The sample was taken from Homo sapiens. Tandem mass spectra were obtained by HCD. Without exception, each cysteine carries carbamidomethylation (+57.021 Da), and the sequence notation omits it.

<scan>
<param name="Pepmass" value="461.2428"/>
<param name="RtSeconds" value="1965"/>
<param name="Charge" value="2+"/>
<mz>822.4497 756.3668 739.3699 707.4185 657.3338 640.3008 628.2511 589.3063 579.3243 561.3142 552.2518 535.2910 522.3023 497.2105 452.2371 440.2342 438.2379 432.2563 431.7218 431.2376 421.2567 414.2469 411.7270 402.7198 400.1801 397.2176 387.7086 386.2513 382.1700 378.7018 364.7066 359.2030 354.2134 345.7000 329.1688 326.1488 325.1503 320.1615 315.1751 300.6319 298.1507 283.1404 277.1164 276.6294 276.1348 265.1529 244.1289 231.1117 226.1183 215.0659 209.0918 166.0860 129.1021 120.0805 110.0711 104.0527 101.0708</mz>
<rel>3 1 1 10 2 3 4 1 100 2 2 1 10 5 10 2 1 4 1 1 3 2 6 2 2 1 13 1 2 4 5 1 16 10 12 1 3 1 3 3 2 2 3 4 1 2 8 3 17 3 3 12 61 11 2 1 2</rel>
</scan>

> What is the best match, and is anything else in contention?
(+42.01)-GDKGTRVF
Probability correct: 99%
Next best: -

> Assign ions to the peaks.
{"120.0805": "immonium F", "166.0860": "y1+", "215.0659": "b2+", "244.1289": "int. DK", "265.1529": "y2+", "315.1751": "int. GTR", "320.1615": "b6-H2O++", "325.1503": "b3-H2O+", "329.1688": "b6++", "345.7000": "y6-NH3++", "354.2134": "y6++", "378.7018": "b7++", "382.1700": "b4-H2O+", "400.1801": "b4+", "402.7198": "y7-H2O++", "411.7270": "y7++", "414.2469": "int. GTRV", "421.2567": "y3+", "452.2371": "parent-H2O++", "522.3023": "y4+", "561.3142": "y5-H2O+", "579.3243": "y5+", "640.3008": "b6-NH3+", "657.3338": "b6+", "707.4185": "y6+", "739.3699": "b7-NH3+", "822.4497": "y7+"}

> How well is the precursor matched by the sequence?
Theory gives m/z 461.2431; the error is then -0.6 ppm.

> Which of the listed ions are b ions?
b2, b4, b6 and b7.

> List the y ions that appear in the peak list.
y1, y2, y3, y4, y5, y6 and y7.